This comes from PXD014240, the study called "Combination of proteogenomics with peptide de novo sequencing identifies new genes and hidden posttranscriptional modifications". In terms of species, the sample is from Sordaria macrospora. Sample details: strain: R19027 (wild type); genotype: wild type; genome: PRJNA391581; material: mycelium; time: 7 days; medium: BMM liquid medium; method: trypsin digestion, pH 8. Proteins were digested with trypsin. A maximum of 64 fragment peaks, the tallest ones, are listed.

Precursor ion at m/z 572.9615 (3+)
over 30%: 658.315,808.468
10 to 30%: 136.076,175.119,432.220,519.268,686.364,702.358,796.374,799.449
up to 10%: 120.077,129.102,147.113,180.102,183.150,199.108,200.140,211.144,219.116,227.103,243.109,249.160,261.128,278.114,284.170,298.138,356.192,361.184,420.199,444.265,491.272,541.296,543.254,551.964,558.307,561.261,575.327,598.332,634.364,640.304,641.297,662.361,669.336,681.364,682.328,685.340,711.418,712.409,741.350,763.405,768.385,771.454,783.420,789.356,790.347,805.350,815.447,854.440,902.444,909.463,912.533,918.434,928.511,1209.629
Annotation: 175.119 [y(1)] | 361.184 [y(3)] | 432.220 [y(4)] | 561.261 [y(5)] | 658.315 [y(6)] | 805.350 [y(7)] | 918.434 [y(8)] | 200.140 [b(2)] | 444.265 [b(4)] | 558.307 [b(5)] | 686.364 [b(6)] | 799.449 [b(7)] | 912.533 [b(8)] | 543.254 [y(5)-H2O] | 640.304 [y(6)-H2O] | 741.350 [y(7)-CH4SO] | 854.440 [y(8)-CH4SO] | 1209.629 [y(11)-CH4SO] | 685.340 [y(12)-NH3^2] | 669.336 [b(6)-NH3] | 771.454 [a(7)] | 199.108 [int PE-CO] | 227.103 [int PE] | 243.109 [int NQ] | 261.128 [int LM(ox)] | 298.138 [int PEA] | 356.192 [int LNQ]
Best match: KAMLNQILM(ox)PEAADR
Certainty: firm, 99%
Modified residues: oxidation on M9
Chemical formula: C72H125N21O23S2
Mass error: -4.2 ppm
Backbone bonds with an ion: 11 of 14
Protein's organism: Sordaria macrospora
Measured neutral mass: 1715.863 Da